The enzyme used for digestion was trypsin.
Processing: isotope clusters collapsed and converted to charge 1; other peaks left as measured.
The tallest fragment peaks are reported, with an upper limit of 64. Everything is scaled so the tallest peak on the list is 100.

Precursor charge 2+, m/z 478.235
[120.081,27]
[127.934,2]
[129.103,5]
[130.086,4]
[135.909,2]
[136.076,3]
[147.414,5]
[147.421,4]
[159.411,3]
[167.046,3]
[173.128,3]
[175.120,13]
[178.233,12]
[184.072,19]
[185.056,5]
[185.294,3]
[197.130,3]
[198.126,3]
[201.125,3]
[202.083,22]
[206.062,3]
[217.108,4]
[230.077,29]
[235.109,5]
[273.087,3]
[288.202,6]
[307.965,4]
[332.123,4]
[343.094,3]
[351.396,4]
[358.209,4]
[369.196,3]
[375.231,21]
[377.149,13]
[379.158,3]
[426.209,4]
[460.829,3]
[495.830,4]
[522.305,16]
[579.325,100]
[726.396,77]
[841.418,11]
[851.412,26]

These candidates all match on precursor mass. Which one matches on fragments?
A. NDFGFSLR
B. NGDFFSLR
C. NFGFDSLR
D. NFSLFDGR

A. Matched ions (b and y): 9 for A, 5 for B, 4 for C and 2 for D.

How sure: very strong
Peak assignments: y5 (579.325), y6 (726.396), b2 (230.077), imm F (120.081), a2 (202.083), y3 (375.231), y4 (522.305), y1 (175.120), b3 (377.149), y7 (841.418), y2 (288.202), int(FS) (235.109), y3-NH3 (358.209), int(SL) (201.125), int(SL-CO) (173.128)